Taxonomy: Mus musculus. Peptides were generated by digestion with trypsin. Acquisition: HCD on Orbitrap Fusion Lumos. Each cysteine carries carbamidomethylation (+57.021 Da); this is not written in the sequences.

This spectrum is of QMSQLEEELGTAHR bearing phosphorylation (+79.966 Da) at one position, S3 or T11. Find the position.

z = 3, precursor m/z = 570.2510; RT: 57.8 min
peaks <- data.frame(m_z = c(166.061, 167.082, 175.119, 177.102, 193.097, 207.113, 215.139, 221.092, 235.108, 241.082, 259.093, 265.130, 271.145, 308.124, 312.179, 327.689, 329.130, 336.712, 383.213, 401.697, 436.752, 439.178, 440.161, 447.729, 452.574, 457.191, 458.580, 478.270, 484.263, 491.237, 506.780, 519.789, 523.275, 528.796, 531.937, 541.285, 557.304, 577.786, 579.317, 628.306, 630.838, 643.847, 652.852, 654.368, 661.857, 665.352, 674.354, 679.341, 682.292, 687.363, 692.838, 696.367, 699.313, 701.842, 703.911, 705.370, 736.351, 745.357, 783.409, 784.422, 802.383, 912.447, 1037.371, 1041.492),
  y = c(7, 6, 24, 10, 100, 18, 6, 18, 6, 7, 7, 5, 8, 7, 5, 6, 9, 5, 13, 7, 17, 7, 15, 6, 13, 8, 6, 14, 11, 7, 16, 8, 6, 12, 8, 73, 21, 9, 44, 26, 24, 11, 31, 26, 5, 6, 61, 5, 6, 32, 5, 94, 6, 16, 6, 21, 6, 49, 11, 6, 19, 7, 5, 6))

site: S3 | peptide: QMS(+79.97)QLEEELGTAHR. ion(s): y4 at 484.263, y5 at 541.285 and y6 at 654.368 | fits: S3 | does not fit: T11.

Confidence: very high, 99%
Explained peaks: 175.119: y1; 271.145: y5^2; 312.179: y2; 327.689: y6^2; 329.130: b3-H3PO4; 383.213: y3; 447.729: y8-H2O^2; 457.191: b4-H3PO4; 484.263: y4; 523.275: y5-H2O; 541.285: y5; 577.786: y10^2; 654.368: y6; 699.313: b6-H3PO4; 783.409: y7; 912.447: y8; 1037.371: b8-H2O; 1041.492: y9